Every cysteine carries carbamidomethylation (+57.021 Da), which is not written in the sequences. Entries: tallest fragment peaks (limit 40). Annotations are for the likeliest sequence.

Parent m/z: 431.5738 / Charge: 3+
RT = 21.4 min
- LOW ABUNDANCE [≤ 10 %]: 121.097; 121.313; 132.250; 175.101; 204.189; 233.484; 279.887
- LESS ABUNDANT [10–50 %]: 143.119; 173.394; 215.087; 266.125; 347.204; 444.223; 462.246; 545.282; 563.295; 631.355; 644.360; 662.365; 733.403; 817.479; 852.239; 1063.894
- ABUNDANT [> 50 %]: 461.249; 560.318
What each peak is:
266.125  b_2
347.204  y_3
444.223  y_4-NH3
461.249  y_4
545.282  b_5-H2O
560.318  y_5
563.295  b_5
631.355  y_6
644.360  b_6-H2O
662.365  b_6
733.403  b_7
Peptide call: HQPLSVAVNATR
Probability correct: 99%
Calculated mass: 1291.6997 Da; Share of listed intensity explained: 70%; Protein: Transport permease protein (drrB, A0A0D8FX84); Protein positions: 221-232; Taxon: Ferrimicrobium acidiphilum; Residues the ladder does not order: H1-Q2, P3-S5, A10-R12

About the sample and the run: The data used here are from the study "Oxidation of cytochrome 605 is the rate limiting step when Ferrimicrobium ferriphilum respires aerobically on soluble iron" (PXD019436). In terms of species, the sample is from Ferrimicrobium acidiphilum DSM 19497. Proteolysis was carried out with trypsin. Instrument: Orbitrap Fusion; fragmentation: HCD.